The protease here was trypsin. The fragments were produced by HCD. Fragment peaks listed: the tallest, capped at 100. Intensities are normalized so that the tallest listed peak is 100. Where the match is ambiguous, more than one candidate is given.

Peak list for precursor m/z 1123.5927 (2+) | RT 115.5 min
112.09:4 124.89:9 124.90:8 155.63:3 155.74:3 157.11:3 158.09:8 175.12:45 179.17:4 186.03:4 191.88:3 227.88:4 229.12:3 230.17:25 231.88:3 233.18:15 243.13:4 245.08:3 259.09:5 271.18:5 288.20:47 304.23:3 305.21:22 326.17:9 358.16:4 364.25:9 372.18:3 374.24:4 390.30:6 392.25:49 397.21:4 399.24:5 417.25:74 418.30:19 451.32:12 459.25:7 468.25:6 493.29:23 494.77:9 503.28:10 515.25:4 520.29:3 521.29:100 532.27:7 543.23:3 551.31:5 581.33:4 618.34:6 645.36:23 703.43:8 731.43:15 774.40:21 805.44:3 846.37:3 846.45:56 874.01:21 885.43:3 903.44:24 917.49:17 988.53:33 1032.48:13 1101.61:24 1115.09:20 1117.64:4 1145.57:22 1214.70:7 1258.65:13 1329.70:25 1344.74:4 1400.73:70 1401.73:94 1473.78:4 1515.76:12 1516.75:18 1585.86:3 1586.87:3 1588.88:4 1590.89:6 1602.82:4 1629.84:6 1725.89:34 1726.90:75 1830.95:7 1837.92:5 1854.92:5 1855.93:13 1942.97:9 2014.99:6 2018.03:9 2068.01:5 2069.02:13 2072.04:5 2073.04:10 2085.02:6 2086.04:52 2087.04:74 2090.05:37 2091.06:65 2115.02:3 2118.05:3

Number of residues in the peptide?
The peptide has 17 residues.

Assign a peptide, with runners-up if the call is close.
[+304.2071]-SEPLDAAIIEEELDELR
How sure: 0.99
Other contenders: -

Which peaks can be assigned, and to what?
- y(1), 175.12
- y(2), 288.20
- y(3), 417.25
- y(4), 532.27
- y(5), 645.36
- y(6), 774.40
- y(7), 903.44
- y(8), 1032.48
- y(9), 1145.57
- y(10), 1258.65
- y(12), 1400.73
- y(13), 1515.76
- y(15), 1725.89
- y(16), 1854.92
- b(1), 392.25
- b(2), 521.29
- b(3), 618.34
- b(4), 731.43
- b(5), 846.45
- b(6), 917.49
- b(7), 988.53
- b(8), 1101.61
- b(9), 1214.70
- y(1)-H2O, 157.11
- y(1)-NH3, 158.09
- y(2)-NH3, 271.18
- y(3)-H2O, 399.24
- y(4)-NH3, 515.25
- y(7)-H2O, 885.43
- y(16)-NH3, 1837.92
- b(2)-H2O, 503.28
- a(1), 364.25
- a(2), 493.29
- a(4), 703.43
- internal-LD, 229.12
- internal-IE, 243.13
- internal-DE, 245.08
- internal-EE, 259.09
- internal-PLD, 326.17
- internal-ELD, 358.16
- internal-IEE, 372.18
- internal-PLDA, 397.21
- internal-PLDAA, 468.25
- internal-PLDAAI, 581.33
- imm. R-NH3, 112.09
- cleaved tag, 305.21
- y(12) isotope, 1401.73
- y(13) isotope, 1516.75

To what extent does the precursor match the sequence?
Using the theoretical m/z of 1123.5898, one obtains an error of +2.6 ppm.

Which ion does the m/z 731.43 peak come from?
Assignment for m/z 731.43: b(4), i.e. the first 4 residues (SEPL), charge 1+.